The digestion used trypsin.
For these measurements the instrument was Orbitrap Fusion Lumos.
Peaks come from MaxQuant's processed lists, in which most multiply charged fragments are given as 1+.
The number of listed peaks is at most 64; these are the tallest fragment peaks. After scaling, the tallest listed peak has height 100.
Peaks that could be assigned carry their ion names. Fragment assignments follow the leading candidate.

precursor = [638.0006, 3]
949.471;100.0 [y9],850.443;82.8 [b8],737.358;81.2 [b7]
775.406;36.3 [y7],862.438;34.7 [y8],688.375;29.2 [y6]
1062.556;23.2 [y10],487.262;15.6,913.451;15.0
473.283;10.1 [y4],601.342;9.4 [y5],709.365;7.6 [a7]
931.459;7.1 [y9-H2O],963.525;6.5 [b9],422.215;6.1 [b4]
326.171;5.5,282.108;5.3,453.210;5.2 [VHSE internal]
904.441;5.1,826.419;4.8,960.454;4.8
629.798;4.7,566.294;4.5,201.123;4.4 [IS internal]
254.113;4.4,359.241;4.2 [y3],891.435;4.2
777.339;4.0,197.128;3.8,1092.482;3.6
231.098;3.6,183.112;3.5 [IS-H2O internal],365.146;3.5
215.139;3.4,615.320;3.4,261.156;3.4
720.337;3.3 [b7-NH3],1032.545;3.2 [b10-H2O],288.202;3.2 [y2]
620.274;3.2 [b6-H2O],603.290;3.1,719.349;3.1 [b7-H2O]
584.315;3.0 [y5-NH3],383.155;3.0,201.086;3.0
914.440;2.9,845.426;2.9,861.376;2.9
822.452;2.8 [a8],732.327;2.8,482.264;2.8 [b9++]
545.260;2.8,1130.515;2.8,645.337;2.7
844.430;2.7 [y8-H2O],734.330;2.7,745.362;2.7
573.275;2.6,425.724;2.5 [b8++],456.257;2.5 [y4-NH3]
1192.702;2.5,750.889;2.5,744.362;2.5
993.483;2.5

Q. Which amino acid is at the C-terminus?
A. Arginine, symbol R.

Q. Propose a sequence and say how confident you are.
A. NAVHSEVIISSSSQNALR (99%)